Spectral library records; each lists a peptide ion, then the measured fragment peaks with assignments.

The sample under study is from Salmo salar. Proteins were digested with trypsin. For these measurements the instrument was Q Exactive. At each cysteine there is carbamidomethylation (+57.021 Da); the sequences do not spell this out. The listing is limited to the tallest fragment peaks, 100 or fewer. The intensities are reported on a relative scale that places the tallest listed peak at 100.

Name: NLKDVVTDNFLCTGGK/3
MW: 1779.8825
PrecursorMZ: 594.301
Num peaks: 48
150.058 28
159.091 25
175.119 37
178.053 22
184.073 22
200.139 29 a2
210.025 53
228.134 25 b2
246.126 43 int LC-CO
261.154 44 y3
274.120 26 int LC
285.009 40
299.062 27
317.109 7
343.198 7 int KDV
349.687 7
355.069 67
362.204 59 y4
369.162 7
393.192 7
406.733 6
416.175 8
442.271 7
448.274 11
471.256 19 b4
496.252 13
505.220 6
522.233 100 y5
525.307 7
535.323 6
541.274 11
561.369 10
570.328 48 b5
635.317 64 y6
655.327 10
669.396 24 b6
679.330 8
699.379 8
740.395 9
755.343 9
782.384 12 y7
798.352 9
799.375 9
811.454 9
859.414 8
885.459 9 b8
999.509 7 b9
1228.673 19
Match confidence: 99%

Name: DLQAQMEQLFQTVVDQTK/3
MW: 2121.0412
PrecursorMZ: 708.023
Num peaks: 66
177.112 25
184.073 63
200.103 19 int QA
201.123 100 a2
212.102 18
229.118 35 b2
233.190 25
248.160 24 y2
276.135 19 int FQ
277.216 60
294.181 10
311.135 18
321.242 9
328.160 13 int QAQ
341.181 12
353.181 7
357.176 35 b3
376.219 26 y3
389.148 23 int QME
426.195 4
428.213 27 b4
442.232 4 int VVDQ
450.743 11 y8-H2O^2
457.243 9
491.245 61 y4
502.233 4 int MEQL
517.206 3 int QMEQ
525.268 7
539.248 3 b5-NH3
556.274 13 b5
572.301 8 y5-H2O
588.249 8
590.314 84 y5
612.284 3
613.270 3
687.306 17 b6
689.385 44 y6
699.280 4
701.330 7
716.297 4
734.409 8
769.319 4
772.412 8 y7-H2O
786.346 9
790.430 58 y7
816.357 9 b7
847.432 10
883.456 12 y15^2
900.477 14 y8-H2O
901.461 46 y8-NH3
918.493 20 y8
944.421 11 b8
960.523 8
1030.515 8
1047.544 13 y9-H2O
1056.546 3
1057.497 11 b9
1065.554 27 y9
1073.596 3
1160.631 4 y10-H2O
1178.628 6 y10
1204.637 3
1205.634 4
1289.664 3 y11-NH3
1306.714 3 y11
1417.720 3 y12-H2O
Match confidence: 99%

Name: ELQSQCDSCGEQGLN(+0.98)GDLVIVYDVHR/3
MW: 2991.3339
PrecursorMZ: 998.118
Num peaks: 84
175.118 24 y1
185.164 10
197.128 22
210.025 13
215.138 29 a2
225.122 15 b2-H2O
242.149 8 int LQ
243.133 8 b2
258.143 9
276.155 10
288.082 22 int N(+0.98)GD
298.138 10
312.178 16 y2
327.128 3
333.192 8
347.100 4 int CGE
353.181 33 b3-H2O
371.190 10 b3
394.708 3 y6^2
401.165 11 int LN(+0.98)GD
411.245 43 y3
422.200 3
440.213 11 b4-H2O
444.244 66
485.237 3
491.154 4 int SQCD
497.273 3
500.235 11
515.281 17
526.271 27 y4
550.261 7
568.275 3 b5-H2O
585.308 2
586.288 2 b5
595.303 2
599.274 3
602.184 3
619.213 3
627.303 3
670.339 2
686.383 2
689.334 72 y5
701.360 3
709.189 2
728.298 7 b6-H2O
746.322 3 b6
774.850 3
776.942 44
785.911 3 y14^2
788.402 83 y6
823.363 3
837.245 3
861.333 3 b7
869.305 2
884.460 3 y7-NH3
901.486 100 y7
922.959 4
983.541 3 y8-NH3
1000.560 36 y8
1038.610 7
1075.453 8
1106.524 10
1109.628 13
1113.637 23 y9
1128.534 7
1228.662 7 y10
1246.100 3
1253.575 12
1285.689 33 y11
1294.466 3 b11
1312.082 6
1345.658 3
1366.668 11
1383.692 8 y12-NH3
1400.715 56 y12
1479.757 11
1513.780 4 y13
1514.797 7
1522.794 12
1550.795 29
1570.821 19 y14
1633.716 4
1661.705 3
1681.850 3 y15-NH3
Match confidence: 99%